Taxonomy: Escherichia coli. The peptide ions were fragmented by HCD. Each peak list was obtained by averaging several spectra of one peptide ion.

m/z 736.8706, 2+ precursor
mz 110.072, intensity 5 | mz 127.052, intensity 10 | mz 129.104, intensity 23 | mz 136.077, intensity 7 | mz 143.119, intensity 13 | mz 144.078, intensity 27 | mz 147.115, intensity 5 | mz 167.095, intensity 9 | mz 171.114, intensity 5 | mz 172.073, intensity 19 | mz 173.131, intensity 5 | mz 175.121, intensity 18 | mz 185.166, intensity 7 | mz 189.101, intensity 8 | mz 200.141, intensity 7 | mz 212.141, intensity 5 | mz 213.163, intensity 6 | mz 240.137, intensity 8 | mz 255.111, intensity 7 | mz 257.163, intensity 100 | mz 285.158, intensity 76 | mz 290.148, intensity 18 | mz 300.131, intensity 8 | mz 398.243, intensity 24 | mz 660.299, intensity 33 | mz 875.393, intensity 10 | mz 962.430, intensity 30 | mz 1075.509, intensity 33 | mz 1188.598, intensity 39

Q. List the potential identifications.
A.
* [Carbamidomethyl]-NIILSSQPGTDDR	99%

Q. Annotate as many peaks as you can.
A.
ion	m/z
a1	144.078
b1	172.073
y1	175.121
a2	257.163
b2	285.158
y2	290.148
b3	398.243
y6	660.299
y8	875.393
y9	962.430
y10	1075.509
y11	1188.598